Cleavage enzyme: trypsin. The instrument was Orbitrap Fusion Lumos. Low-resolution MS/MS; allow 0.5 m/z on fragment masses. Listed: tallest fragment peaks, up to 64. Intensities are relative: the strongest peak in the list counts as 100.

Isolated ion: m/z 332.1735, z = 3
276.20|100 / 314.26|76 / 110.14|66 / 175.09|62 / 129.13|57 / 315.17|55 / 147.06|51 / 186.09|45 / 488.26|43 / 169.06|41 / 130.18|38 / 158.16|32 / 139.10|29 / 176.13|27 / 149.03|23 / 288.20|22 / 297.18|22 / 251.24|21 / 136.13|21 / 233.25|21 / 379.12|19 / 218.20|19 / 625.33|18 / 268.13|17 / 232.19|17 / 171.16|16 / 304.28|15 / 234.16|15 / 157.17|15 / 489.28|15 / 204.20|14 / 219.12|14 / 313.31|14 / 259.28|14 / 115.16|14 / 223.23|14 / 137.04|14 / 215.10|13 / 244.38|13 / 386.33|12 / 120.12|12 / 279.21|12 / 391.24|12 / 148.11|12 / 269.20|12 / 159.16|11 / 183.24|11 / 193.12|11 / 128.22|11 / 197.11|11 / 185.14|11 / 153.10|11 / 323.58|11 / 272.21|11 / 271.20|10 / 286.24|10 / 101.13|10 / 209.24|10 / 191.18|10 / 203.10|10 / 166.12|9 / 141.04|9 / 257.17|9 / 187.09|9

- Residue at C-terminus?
  R (arginine).

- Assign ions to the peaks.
  m/z 101.13: a2
m/z 110.14: immonium H
m/z 129.13: b2
m/z 157.17: y1-H2O
m/z 158.16: y1-NH3
m/z 175.09: y1
m/z 186.09: b4++
m/z 257.17: b3
m/z 276.20: y2
m/z 313.31: y5++
m/z 391.24: y3
m/z 488.26: y4
m/z 489.28: y4 isotope
m/z 625.33: y5

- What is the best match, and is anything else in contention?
  AGQIHPDTR - 0.99

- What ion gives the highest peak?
  That peak, m/z 276.20, is y2: the last 2 residues (TR), charge 1+.

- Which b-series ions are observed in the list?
  b2, b3 and b4.